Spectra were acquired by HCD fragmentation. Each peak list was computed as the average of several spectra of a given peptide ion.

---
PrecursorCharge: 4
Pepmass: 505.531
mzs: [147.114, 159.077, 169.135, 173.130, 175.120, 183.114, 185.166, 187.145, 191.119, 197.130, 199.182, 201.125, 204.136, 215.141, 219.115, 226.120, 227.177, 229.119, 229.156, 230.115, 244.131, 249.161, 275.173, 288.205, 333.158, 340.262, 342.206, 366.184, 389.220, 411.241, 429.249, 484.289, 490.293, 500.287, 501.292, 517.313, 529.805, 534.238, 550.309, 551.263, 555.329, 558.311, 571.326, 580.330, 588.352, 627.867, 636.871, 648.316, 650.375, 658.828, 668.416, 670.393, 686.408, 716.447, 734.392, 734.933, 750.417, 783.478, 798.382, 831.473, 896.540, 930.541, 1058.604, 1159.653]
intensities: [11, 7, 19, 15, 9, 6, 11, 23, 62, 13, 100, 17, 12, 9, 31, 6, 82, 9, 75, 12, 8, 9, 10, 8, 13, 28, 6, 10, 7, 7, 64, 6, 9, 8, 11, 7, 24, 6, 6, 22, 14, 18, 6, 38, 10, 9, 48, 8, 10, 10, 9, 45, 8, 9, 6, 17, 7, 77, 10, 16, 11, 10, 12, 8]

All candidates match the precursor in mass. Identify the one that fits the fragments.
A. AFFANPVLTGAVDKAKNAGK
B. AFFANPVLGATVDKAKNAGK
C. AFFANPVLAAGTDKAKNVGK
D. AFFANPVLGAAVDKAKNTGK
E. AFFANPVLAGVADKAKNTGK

The answer is AFFANPVLTGAVDKAKNAGK, option A. b and y ions matched to peaks: 22 for A, 19 for B, 12 for C, 13 for D and 13 for E.

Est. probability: 99%
Ion assignments: 147.11 y1, 191.12 a2, 204.14 y2, 219.12 b2, 230.12 internal-TGA, 275.17 y3, 333.16 internal-FAN, 366.18 b3, 389.22 y4, 490.29 y15 3+, 500.29 y5-NH3, 501.29 y10 2+, 517.31 y5, 529.81 y11 2+, 534.24 b5-NH3, 551.26 b5, 571.33 y6-NH3, 580.33 y12 2+, 588.35 y6, 627.87 y13-H2O 2+, 636.87 y13 2+, 648.32 b6, 686.41 y14 2+, 716.45 y7, 734.93 y15 2+, 831.47 y8, 930.54 y9, 1058.60 y11, 1159.65 y12